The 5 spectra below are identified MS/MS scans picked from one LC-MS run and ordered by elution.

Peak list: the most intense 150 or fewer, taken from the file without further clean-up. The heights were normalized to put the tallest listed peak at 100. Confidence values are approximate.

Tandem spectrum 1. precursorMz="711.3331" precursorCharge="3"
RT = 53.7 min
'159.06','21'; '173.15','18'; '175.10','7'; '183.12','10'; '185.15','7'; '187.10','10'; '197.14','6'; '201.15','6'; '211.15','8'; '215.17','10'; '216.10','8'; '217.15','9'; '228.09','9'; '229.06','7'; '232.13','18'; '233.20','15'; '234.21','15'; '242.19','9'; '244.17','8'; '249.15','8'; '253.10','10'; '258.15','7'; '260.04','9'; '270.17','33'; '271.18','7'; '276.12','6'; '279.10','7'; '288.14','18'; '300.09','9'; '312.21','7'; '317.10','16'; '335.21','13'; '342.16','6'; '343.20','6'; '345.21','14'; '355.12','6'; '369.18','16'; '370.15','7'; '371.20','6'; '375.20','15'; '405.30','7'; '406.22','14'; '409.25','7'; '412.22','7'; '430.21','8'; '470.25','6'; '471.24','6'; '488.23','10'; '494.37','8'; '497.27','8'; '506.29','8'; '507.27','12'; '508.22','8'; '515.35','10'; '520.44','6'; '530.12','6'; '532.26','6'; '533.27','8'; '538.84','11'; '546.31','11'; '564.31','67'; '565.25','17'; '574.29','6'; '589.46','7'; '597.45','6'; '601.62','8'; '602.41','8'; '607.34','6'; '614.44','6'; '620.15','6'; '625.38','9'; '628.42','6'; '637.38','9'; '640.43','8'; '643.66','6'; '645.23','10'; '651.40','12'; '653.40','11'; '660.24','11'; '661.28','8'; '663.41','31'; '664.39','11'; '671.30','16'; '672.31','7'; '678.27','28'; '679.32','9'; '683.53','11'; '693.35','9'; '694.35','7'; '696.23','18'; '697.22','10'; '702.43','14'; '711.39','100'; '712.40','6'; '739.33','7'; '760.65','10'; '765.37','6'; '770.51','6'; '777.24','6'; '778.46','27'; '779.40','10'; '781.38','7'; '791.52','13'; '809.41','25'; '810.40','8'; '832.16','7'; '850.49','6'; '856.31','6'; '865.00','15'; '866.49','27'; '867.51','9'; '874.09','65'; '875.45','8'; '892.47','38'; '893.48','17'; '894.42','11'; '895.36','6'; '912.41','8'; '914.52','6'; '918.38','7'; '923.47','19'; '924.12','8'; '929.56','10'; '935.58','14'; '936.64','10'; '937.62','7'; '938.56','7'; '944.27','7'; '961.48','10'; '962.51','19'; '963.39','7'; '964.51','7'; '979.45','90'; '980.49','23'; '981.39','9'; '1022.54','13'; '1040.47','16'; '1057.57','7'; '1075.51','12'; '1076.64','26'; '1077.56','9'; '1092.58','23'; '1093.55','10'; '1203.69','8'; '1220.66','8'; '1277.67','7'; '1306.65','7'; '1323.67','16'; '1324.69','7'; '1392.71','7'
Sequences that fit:
1. ATDSGTYICQLSNDVGTATSK - good, 90%
Peak identities:
  173.15 b2
  217.15 y2-NH3
  234.21 y2
  270.17 b3-H2O
  288.14 b3
  335.21 y3
  375.20 b4
  406.22 y4
  507.27 y5
  533.27 b6
  546.31 y6-H2O
  564.31 y6
  565.25 y6 13C
  663.41 y7
  664.39 y7 13C
  678.27 b7-H2O or b13++
  696.23 b7
  697.22 b7 13C
  778.46 y8
  779.40 y8 13C
  781.38 a8
  809.41 b8
  810.40 b8 13C
  875.45 y9-NH3
  892.47 y9
  893.48 y9 13C
  912.41 b9
  979.45 y10
  1040.47 b10
  1092.58 y11
  1093.55 y11 13C
  1220.66 y12
  1306.65 y13-NH3
  1323.67 y13
  1324.69 y13 13C

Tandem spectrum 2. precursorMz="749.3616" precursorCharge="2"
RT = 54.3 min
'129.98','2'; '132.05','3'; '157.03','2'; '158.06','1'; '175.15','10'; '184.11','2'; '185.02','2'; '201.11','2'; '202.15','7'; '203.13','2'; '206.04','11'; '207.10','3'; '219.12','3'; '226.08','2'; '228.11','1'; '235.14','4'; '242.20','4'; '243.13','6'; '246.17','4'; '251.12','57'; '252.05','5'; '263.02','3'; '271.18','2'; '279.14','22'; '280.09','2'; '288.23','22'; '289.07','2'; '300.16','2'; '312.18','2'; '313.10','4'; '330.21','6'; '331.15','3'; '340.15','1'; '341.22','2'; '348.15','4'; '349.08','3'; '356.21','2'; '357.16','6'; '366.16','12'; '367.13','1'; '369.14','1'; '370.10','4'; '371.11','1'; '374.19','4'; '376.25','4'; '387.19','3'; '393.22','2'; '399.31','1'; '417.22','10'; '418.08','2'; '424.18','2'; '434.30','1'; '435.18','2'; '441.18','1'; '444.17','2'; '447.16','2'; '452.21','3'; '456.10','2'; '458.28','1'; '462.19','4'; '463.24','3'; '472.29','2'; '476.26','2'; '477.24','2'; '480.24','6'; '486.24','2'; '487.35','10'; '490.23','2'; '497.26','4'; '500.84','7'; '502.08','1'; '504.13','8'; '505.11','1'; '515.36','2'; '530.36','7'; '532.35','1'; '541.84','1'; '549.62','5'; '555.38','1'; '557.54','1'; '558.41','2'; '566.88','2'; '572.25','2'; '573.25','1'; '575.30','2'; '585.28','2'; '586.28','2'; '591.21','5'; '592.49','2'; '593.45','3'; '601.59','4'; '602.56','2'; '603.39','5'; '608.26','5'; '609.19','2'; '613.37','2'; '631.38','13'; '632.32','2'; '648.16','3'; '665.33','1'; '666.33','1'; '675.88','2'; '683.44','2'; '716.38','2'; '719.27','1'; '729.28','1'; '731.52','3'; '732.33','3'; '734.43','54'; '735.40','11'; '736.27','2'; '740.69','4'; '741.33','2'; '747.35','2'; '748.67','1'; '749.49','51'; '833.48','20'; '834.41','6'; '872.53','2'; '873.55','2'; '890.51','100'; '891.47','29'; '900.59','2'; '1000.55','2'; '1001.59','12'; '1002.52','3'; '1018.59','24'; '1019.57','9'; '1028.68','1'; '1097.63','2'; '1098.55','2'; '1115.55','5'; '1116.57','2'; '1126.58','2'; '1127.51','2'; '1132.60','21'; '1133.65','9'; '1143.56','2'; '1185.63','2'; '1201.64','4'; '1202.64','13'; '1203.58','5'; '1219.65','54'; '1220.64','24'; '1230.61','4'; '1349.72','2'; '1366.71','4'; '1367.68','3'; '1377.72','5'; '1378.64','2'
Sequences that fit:
1. MFSNQGVCTLEIR - good, 90%
Peak identities:
  175.15 y1
  251.12 a2
  279.14 b2
  288.23 y2
  348.15 b3-H2O
  366.16 b3
  367.13 b3 13C
  417.22 y3
  418.08 y3 13C
  452.21 a4
  462.19 b4-H2O
  480.24 b4
  530.36 y4
  591.21 b5-NH3
  608.26 b5
  609.19 b5 13C
  631.38 y5
  632.32 y5 13C
  734.43 y6
  735.40 y6 13C
  833.48 y7
  834.41 y7 13C
  890.51 y8
  891.47 y8 13C
  1001.59 y9-NH3
  1002.52 y9-NH3 13C
  1018.59 y9
  1019.57 y9 13C
  1115.55 y10-NH3
  1116.57 y10-NH3 13C
  1132.60 y10
  1133.65 y10 13C
  1201.64 y11-H2O
  1202.64 y11-NH3
  1203.58 y11-NH3 13C
  1219.65 y11
  1220.64 y11 13C
  1366.71 y12
  1367.68 y12 13C

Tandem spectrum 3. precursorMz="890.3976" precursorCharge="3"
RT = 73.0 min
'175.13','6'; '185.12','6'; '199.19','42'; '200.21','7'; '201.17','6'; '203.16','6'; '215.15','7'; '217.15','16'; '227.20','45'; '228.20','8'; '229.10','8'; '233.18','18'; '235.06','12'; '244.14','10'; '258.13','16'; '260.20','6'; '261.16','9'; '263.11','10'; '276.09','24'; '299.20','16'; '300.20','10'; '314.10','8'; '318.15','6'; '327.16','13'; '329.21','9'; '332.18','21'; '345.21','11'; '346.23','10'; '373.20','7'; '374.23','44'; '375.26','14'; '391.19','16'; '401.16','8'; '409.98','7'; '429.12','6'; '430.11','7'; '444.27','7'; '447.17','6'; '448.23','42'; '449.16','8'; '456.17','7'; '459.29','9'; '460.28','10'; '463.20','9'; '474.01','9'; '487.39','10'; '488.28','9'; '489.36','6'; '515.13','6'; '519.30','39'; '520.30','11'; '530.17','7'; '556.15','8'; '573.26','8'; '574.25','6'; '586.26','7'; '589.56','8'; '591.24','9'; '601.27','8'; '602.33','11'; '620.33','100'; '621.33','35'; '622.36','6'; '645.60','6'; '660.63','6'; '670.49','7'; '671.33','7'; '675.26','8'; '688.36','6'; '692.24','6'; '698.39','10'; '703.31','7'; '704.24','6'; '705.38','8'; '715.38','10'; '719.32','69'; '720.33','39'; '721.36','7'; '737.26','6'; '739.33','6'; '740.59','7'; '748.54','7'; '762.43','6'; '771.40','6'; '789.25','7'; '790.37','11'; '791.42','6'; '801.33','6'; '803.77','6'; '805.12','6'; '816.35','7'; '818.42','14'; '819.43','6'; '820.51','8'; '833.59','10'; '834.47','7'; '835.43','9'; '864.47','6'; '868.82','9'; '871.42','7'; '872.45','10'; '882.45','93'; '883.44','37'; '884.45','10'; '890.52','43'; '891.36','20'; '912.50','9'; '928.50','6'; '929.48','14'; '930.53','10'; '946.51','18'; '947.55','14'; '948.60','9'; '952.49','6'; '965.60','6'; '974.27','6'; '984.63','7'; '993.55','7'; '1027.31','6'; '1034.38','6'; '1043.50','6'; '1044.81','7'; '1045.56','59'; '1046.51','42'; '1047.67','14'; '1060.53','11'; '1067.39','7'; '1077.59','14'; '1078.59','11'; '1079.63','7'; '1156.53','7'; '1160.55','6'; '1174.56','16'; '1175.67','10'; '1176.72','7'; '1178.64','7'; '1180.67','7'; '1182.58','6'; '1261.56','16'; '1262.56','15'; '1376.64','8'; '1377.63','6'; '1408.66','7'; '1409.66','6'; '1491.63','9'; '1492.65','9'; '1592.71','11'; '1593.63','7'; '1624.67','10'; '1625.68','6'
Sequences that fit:
1. ILFINNCQMTDDSEYYVTAGDEK - good, 90%
Peak identities:
  199.19 a2
  227.20 b2
  258.13 y2-H2O
  276.09 y2
  373.20 y3-H2O
  374.23 b3
  375.26 b3 13C
  391.19 y3
  448.23 y4
  449.16 y4 13C
  487.39 b4
  519.30 y5
  520.30 y5 13C
  602.33 y6-H2O
  620.33 y6
  621.33 y6 13C
  698.39 b6-NH3
  715.38 b6
  719.32 y7
  720.33 y7 13C
  818.42 b7
  819.43 b7 13C
  864.47 y8-H2O
  882.45 y8
  883.44 y8 13C
  928.50 b8-H2O
  929.48 b8-NH3
  930.53 b8-NH3 13C
  946.51 b8
  947.55 b8 13C
  1045.56 y9
  1046.51 y9 13C
  1060.53 b9-NH3
  1077.59 b9
  1078.59 b9 13C
  1156.53 y10-H2O
  1160.55 b10-H2O
  1174.56 y10
  1175.67 y10 13C
  1178.64 b10
  1261.56 y11
  1262.56 y11 13C
  1376.64 y12
  1377.63 y12 13C
  1408.66 b12
  1409.66 b12 13C
  1491.63 y13
  1492.65 y13 13C
  1592.71 y14
  1593.63 y14 13C
  1624.67 b14
  1625.68 b14 13C

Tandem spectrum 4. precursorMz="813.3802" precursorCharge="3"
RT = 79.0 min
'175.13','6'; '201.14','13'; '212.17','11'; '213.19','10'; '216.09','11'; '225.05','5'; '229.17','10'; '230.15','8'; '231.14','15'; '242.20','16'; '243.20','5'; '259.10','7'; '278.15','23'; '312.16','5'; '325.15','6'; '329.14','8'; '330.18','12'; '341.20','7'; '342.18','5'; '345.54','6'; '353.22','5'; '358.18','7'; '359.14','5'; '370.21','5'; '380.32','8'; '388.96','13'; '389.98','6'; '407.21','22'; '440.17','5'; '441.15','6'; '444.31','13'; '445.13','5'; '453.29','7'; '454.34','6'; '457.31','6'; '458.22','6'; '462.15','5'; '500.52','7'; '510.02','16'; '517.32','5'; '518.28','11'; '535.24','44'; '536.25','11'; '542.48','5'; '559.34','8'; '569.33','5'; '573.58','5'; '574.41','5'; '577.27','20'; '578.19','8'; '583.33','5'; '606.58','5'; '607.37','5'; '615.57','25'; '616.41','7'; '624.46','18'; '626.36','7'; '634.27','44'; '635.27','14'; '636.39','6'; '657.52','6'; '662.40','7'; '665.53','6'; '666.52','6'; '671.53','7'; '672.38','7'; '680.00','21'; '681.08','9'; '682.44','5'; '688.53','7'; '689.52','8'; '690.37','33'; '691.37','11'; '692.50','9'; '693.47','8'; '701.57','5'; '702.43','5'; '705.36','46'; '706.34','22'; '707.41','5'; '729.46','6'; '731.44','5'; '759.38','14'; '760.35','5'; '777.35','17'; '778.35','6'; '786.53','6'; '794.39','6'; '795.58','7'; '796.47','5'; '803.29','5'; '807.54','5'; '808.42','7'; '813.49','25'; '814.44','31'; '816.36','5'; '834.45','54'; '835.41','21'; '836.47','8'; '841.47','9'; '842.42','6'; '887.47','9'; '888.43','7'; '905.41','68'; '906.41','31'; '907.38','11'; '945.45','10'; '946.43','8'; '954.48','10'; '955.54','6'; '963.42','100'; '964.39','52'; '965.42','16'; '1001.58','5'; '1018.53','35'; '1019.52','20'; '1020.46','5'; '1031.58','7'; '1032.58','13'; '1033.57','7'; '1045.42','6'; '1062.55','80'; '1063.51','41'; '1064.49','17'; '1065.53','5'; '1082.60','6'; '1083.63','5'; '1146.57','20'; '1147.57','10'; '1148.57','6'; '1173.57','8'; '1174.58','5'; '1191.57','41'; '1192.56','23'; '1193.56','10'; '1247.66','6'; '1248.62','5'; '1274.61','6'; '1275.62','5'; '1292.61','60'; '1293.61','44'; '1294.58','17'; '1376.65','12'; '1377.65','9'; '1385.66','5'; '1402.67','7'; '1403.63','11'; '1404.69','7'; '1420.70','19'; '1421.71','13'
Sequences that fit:
1. KM[+15.9949]DADLSQLQTEVEEAVQECR - good, 90%
Peak identities:
  175.13 y1
  278.15 y2
  407.21 y3
  444.31 b4-H2O or b8-H2O++
  462.15 b4
  510.02 b9++
  518.28 y4-NH3
  535.24 y4
  536.25 y4 13C
  559.34 b5-H2O
  577.27 b5
  578.19 b5 13C
  615.57 b11-H2O++
  624.46 b11++
  634.27 y5
  635.27 y5 13C
  680.00 b12-H2O++
  690.37 b6
  691.37 b6 13C
  705.36 y6
  706.34 y6 13C
  759.38 b7-H2O
  777.35 b7
  778.35 b7 13C
  816.36 y7-H2O
  834.45 y7
  835.41 y7 13C
  887.47 b8-H2O
  905.41 b8
  906.41 b8 13C
  945.45 y8-H2O
  963.42 y8
  964.39 y8 13C
  1018.53 b9
  1019.52 b9 13C
  1062.55 y9
  1063.51 y9 13C
  1146.57 b10
  1147.57 b10 13C
  1173.57 y10-H2O
  1191.57 y10
  1192.56 y10 13C
  1247.66 b11
  1248.62 b11 13C
  1292.61 y11
  1293.61 y11 13C
  1376.65 b12
  1377.65 b12 13C
  1403.63 y12-NH3
  1404.69 y12-NH3 13C
  1420.70 y12
  1421.71 y12 13C

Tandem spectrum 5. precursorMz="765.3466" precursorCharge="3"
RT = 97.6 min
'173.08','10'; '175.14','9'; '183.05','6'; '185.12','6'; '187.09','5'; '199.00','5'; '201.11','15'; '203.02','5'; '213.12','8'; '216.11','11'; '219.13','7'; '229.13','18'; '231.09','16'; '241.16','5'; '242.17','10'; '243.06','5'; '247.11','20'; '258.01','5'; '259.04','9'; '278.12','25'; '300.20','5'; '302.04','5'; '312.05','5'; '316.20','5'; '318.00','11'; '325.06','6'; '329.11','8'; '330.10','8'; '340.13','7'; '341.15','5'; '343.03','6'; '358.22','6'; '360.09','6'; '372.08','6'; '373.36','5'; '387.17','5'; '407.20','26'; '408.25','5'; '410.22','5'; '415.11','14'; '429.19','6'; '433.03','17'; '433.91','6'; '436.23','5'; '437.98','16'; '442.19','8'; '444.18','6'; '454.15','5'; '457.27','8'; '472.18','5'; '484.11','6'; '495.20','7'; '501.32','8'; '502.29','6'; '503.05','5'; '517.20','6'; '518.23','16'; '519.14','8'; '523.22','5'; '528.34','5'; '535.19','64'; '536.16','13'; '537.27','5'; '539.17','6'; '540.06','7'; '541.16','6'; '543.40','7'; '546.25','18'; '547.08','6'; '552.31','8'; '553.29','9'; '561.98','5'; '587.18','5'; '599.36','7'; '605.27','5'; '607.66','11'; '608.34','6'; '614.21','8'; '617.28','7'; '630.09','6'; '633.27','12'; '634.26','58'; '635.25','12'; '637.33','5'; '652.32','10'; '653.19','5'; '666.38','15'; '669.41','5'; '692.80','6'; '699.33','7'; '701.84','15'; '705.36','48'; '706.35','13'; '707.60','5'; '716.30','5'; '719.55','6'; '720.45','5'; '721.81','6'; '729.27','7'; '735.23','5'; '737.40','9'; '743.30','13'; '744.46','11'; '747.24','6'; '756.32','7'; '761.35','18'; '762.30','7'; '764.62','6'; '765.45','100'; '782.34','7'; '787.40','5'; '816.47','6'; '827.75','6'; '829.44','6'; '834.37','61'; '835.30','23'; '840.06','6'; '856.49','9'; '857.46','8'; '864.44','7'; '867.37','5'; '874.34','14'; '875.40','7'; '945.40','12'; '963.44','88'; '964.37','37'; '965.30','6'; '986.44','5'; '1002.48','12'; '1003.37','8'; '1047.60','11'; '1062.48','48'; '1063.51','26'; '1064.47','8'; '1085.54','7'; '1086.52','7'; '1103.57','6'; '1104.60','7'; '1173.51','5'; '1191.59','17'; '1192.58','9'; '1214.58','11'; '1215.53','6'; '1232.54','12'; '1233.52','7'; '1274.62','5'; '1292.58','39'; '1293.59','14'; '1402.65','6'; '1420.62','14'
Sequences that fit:
1. MDADLSQLQTEVEEAVQECR - good, 90%
Peak identities:
  175.14 y1
  219.13 a2
  229.13 b2-H2O
  247.11 b2
  278.12 y2
  318.00 b3 or y5++
  407.20 y3
  408.25 y3 13C
  415.11 b4-H2O
  433.03 b4
  433.91 b4 13C
  517.20 y4-H2O
  518.23 y4-NH3 or a5
  535.19 y4
  536.16 y4 13C
  543.40 b10-H2O++
  546.25 b5
  547.08 b5 13C
  552.31 b10++
  633.27 b6
  634.26 y5
  635.25 y5 13C
  666.38 b12++
  705.36 y6
  706.35 y6 13C
  743.30 b7-H2O
  761.35 b7
  762.30 b7 13C
  834.37 y7
  835.30 y7 13C
  856.49 b8-H2O
  874.34 b8
  875.40 b8 13C
  945.40 y8-H2O
  963.44 y8
  964.37 y8 13C
  1002.48 b9
  1003.37 b9 13C
  1062.48 y9
  1063.51 y9 13C
  1085.54 b10-H2O
  1103.57 b10
  1191.59 y10
  1192.58 y10 13C
  1214.58 b11-H2O
  1232.54 b11
  1233.52 b11 13C
  1274.62 y11-H2O
  1292.58 y11
  1293.59 y11 13C
  1402.65 y12-H2O
  1420.62 y12

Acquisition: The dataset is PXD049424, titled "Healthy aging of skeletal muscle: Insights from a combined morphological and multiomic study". The biological material was derived from Homo sapiens. Cryosections lysed in SDS buffer with sonication, reduced (TCEP), alkylated (IAA), S-Trap trypsin digestion; nano-LC C18 120 min gradient, DIA acquisition on Orbitrap with iRT standards; MaxQuant library-based LFQ. The sample: material: skeletal muscle biopsy; clinical group: healthy (no neuromuscular disorder); extract: whole tissue protein lysate, tryptic digest. Proteolysis was carried out with trypsin. Recorded with HCD fragmentation (instrument: Orbitrap Fusion Lumos). Fragment m/z values are accurate only to about 0.5.